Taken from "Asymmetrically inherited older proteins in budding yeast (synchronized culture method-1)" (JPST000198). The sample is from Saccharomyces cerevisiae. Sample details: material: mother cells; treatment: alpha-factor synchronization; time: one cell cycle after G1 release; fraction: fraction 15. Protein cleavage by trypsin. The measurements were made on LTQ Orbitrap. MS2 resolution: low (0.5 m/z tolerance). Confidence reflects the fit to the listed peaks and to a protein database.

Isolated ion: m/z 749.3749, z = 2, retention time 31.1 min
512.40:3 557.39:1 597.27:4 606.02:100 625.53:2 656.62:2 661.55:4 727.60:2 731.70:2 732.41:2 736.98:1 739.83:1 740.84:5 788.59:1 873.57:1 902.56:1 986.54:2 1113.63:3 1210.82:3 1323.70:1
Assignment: TGEPPNNYITHVR (confident)
Calculated mass: 1496.7372 Da | Error: -1.3 ppm | Protein's organism: Saccharomyces cerevisiae | Measured neutral mass: 1496.735 Da | Residues whose order the peaks leave open: T1-E3, P5-Y8, T10-V12
Explained peaks: 512.40 y4+; 606.02 y10++; 625.53 y5+; 661.55 y11-H2O++; 873.57 b8+; 986.54 b9+; 1113.63 y9+; 1210.82 y10+; 1323.70 b12+